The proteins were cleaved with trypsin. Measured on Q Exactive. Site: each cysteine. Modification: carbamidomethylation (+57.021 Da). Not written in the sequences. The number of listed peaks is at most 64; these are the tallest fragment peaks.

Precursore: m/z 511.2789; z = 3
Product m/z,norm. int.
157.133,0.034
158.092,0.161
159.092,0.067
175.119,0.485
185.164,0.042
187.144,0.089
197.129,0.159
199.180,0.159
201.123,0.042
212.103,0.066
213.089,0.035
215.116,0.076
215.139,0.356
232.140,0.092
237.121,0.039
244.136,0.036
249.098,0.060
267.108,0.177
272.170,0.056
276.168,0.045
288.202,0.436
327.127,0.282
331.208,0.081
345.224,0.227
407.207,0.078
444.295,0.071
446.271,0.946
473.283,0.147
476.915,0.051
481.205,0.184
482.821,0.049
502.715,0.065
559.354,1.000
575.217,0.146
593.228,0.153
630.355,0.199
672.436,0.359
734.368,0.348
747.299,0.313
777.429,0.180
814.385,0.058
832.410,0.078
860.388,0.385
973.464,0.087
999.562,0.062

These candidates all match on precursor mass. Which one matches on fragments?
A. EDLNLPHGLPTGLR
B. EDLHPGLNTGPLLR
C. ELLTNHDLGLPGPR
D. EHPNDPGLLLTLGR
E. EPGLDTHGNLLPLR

EHPNDPGLLLTLGR, labeled D.

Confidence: 99%
Peak assignments:
y1-NH3	158.092
y1	175.119
internal-LT-CO	187.144
internal-LT-H2O	197.129
internal-PN	212.103
y2-NH3	215.116
internal-LT	215.139
y2	232.140
b2-H2O	249.098
b2	267.108
internal-PND	327.127
y3	345.224
y4	446.271
internal-PNDPG	481.205
y5	559.354
b5-H2O	575.217
b5	593.228
y6	672.436
b7	747.299
b8	860.388
b9	973.464